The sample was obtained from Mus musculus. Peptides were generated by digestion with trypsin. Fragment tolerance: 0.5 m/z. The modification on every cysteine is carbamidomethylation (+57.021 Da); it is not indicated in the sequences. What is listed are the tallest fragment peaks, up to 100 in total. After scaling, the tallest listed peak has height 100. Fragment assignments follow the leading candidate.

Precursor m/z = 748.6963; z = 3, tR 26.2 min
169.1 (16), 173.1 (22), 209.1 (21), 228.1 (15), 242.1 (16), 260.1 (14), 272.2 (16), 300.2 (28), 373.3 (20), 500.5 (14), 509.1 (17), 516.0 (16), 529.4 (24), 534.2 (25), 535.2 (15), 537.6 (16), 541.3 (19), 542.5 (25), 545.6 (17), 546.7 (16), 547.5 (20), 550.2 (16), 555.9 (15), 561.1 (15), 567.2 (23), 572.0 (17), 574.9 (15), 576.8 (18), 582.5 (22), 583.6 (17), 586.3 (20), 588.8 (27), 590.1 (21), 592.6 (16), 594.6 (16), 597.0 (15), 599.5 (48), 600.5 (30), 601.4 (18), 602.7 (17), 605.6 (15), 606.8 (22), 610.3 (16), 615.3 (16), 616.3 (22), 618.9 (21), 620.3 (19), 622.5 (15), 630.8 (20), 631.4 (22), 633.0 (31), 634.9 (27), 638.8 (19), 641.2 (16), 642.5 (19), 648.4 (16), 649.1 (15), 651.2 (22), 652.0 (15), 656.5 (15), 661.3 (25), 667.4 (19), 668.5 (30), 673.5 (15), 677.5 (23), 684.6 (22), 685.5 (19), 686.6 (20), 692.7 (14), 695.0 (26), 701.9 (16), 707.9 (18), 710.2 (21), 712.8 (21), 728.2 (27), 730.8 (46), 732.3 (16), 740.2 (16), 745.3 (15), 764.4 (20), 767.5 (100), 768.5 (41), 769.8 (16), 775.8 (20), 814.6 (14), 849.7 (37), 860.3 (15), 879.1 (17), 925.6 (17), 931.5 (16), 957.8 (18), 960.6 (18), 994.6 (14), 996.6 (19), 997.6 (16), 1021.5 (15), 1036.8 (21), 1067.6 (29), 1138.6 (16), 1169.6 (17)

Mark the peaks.
272.2 y2; 373.3 y3; 599.5 y5; 767.5 y7; 925.6 y9; 996.6 y10; 1067.6 y11; 1138.6 y12; 849.7 y18++; 957.8 y20++; 1036.8 y22++; 173.1 b2; 260.1 b3; 547.5 b6; 633.0 y20-H2O+++; 768.5 y7 isotope

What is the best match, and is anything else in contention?
1. TASASEASGSEKAAASAPAPETPR, probability 0.99